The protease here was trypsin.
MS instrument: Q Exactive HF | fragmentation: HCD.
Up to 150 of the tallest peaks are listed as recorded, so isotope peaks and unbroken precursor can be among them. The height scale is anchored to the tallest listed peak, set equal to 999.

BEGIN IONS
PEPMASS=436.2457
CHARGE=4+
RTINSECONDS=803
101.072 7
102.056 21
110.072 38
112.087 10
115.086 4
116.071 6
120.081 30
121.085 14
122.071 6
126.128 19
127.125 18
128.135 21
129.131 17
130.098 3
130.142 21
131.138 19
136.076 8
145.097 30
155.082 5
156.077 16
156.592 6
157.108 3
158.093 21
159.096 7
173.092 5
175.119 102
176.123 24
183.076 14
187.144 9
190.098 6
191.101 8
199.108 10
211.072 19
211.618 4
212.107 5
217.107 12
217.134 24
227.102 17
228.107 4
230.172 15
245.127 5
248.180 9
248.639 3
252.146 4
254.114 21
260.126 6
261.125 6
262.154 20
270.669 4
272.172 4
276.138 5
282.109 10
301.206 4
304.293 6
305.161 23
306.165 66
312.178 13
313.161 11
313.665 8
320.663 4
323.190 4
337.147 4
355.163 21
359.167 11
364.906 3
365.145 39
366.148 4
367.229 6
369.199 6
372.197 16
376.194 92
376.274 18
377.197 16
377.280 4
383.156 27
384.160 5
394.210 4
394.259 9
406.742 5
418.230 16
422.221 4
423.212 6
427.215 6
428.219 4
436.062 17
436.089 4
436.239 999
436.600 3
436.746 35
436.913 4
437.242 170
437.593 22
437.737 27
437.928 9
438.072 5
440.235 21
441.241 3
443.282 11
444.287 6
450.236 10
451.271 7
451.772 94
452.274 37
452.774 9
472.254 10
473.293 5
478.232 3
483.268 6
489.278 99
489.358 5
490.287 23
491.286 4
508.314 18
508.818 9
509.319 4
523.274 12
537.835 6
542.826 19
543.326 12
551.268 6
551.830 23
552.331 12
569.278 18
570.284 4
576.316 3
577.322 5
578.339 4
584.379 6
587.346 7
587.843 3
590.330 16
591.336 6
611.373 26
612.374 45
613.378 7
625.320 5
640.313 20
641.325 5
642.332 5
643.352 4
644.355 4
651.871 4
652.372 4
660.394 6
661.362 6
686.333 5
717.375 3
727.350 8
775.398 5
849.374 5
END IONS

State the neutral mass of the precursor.
A neutral mass of 1740.954 Da follows from (m/z − 1.00728) × 4.

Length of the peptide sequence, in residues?
The peptide is 11 residues long.

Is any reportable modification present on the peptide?
Yes. Present: a TMT 6/10/11-plex tag on the N-terminus and a TMT 6/10/11-plex tag on K1.

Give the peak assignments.
175.119 y1
451.772 b4^2
110.072 H immonium
452.274 b4^2+i
176.123 y1+i
551.830 b6^2
130.142 tag reporter
440.235 y3
102.056 E immonium
158.093 y1-NH3
128.135 tag reporter
640.313 y5
131.138 tag reporter
126.128 tag reporter
542.826 b6-H2O^2
127.125 tag reporter
569.278 y4
508.314 b5^2
129.131 tag reporter
230.172 tag ion
312.178 y2
552.331 b6^2+i
543.326 b6-H2O^2+i
112.087 R-NH3 immonium
394.259 b3^2
452.774 b4^2+2i
508.818 b5^2+i
727.350 y6
101.072 Q immonium
159.096 y1-NH3+i
587.346 b7^2
423.212 y3-NH3
156.592 y2^2
551.268 y4-H2O
212.107 y3-NH3^2
276.138 y4-H2O^2
578.339 b7-H2O^2
570.284 y4+i
320.663 y5^2
509.319 b5^2+2i
652.372 b8^2+i
651.871 b8^2
643.352 b8-NH3^2
478.232 y8^2
441.241 y3+i
587.843 b7^2+i
157.108 y1-H2O

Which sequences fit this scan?
* (+229.16)-K(+229.16)AEDLSAEQHR (prob. 99%)

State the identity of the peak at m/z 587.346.
The annotation at m/z 587.346 is b7^2, which stands for the first 7 residues (KAEDLSA), charge 2+.

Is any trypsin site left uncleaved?
1, after K1.

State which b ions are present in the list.
b3, b4, b5, b6, b7 and b8.